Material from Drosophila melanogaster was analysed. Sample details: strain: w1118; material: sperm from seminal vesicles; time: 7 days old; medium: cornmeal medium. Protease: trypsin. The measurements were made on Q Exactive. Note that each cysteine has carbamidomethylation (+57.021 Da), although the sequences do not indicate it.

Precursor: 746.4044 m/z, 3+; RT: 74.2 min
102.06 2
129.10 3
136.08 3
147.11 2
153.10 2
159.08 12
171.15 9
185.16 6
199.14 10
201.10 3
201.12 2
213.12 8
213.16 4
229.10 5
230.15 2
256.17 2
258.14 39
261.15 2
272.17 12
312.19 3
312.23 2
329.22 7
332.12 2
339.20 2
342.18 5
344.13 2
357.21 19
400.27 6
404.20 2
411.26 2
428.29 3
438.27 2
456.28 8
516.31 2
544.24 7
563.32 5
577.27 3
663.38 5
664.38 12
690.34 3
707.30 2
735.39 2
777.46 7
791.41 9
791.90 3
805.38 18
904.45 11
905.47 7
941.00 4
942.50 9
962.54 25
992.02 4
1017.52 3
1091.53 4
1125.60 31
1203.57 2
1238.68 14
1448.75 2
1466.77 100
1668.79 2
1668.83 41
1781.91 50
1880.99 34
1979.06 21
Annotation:
y2+ 272.17
y3+ 400.27
y4+ 563.32
y5+ 664.38
y6+ 777.46
y8+ 962.54
y9+ 1125.60
y10+ 1238.68
y12+ 1466.77
y13++ 791.41
y14+ 1668.83
y15+ 1781.91
y16+ 1880.99
y16++ 941.00
b2+ 159.08
b3+ 258.14
b4+ 357.21
b5+ 456.28
y12-H2O+ 1448.75
b4-H2O+ 339.20
b5-H2O+ 438.27
a3+ 230.15
a4+ 329.22
a5+ 428.29
internal-VV-CO 171.15
internal-VI-CO 185.16
internal-VV 199.14
internal-PM-CO 201.10
internal-IS 201.12
internal-VI 213.16
internal-PM 229.10
internal-GVV 256.17
internal-VVI 312.23
internal-PML 342.18
internal-DPM 344.13
imm Y 136.08
Best hit: TGVVVISDPMLYGQITYKPR
How sure: firm
Other candidates: none close
Precursor mass error: -0.5 ppm | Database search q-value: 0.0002 | Taxon: Drosophila melanogaster